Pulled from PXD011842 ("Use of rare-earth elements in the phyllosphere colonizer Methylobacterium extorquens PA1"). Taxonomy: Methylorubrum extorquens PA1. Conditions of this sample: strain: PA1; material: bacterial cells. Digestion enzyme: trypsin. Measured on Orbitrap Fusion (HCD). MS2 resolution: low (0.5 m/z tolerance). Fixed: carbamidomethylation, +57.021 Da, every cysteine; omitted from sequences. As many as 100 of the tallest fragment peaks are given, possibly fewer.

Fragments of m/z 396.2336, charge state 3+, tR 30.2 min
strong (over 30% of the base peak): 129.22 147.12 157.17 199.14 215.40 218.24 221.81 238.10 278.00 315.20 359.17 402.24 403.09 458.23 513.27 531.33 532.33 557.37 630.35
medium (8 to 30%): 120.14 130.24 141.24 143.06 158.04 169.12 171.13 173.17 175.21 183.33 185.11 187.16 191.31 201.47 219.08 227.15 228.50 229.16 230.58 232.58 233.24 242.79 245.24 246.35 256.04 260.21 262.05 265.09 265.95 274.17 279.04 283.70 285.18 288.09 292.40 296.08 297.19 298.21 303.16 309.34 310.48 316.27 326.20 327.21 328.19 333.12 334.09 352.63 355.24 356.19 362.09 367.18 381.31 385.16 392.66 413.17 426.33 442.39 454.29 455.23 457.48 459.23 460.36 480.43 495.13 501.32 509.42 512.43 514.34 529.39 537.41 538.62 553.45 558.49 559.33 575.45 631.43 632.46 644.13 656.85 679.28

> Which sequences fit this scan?
MKVVVVESPAK
Confidence: very strong

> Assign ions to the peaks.
y1 147.12
y2 218.24
b2 260.21
y3 315.20
b3 359.17
y4 402.24
b4 458.23
b4 isotope 459.23
y5 531.33
b5 557.37
b5 isotope 558.49
y6 630.35
y6 isotope 631.43